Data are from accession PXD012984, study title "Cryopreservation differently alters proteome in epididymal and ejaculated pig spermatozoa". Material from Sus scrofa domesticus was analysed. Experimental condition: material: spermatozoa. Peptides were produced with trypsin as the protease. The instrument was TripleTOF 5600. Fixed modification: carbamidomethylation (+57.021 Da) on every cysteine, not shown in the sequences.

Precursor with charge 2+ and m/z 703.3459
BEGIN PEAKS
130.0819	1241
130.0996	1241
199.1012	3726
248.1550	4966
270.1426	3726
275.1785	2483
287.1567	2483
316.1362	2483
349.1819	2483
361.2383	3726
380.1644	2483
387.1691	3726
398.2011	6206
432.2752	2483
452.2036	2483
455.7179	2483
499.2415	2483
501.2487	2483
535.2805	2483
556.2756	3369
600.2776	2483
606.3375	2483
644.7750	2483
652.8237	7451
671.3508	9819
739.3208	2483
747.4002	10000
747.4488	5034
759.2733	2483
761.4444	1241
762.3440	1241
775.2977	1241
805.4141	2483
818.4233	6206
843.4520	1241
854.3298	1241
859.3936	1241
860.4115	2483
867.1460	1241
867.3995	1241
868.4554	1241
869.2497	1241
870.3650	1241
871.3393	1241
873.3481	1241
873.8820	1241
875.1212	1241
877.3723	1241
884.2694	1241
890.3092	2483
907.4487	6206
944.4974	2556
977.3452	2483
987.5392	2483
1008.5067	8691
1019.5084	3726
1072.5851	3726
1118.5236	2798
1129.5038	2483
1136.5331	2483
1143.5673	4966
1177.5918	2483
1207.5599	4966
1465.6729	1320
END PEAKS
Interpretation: TPAQTCPM(+15.99)AAITK
Confidence: 0.99
Mods: oxidation on M8
Molecular formula: C58H100N16O20S2
Share of listed intensity explained: 36%
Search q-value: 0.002
Residues whose order the peaks leave open: P7-A9, T12-K13
Fragment annotation: 747.4002 y7, 652.8237 y12^2, 398.2011 b4, 907.4487 y8, 248.1550 y2, 1143.5673 y11-CH4SO, 1207.5599 y11, 270.1426 b3, 361.2383 y3, 387.1691 int. PM(+15.99)AA, 1118.5236 y10-H2O, 432.2752 y4, 499.2415 b5, 739.3208 b7-NH3, 1136.5331 y10